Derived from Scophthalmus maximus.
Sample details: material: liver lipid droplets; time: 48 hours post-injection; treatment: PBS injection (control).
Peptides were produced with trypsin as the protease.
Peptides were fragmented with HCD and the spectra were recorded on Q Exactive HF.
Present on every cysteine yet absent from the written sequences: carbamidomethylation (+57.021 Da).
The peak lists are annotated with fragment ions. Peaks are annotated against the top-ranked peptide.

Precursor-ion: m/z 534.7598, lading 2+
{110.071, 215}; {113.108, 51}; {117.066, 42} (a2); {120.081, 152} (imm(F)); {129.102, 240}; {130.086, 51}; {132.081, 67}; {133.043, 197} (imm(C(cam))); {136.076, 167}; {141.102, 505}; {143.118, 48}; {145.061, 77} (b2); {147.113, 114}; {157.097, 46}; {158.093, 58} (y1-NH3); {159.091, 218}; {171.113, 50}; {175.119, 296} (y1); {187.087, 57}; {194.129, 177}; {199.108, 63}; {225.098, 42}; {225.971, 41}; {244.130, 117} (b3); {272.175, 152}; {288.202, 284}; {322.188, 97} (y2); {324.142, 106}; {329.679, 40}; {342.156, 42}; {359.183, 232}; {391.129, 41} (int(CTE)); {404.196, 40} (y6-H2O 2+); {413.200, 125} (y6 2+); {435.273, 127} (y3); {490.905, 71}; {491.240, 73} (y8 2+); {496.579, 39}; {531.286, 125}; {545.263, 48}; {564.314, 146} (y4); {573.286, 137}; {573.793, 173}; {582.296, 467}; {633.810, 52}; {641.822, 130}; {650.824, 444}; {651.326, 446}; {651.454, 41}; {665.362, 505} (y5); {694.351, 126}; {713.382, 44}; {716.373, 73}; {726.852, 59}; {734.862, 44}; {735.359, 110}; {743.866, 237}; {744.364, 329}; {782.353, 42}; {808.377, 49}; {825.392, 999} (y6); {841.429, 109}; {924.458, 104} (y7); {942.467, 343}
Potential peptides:
#1 SGVCTEIFR (99%)
Mods: only the fixed ones
Intensity explained: 32%
Termini: one end was not made by the enzyme
Residues whose order the peaks leave open: none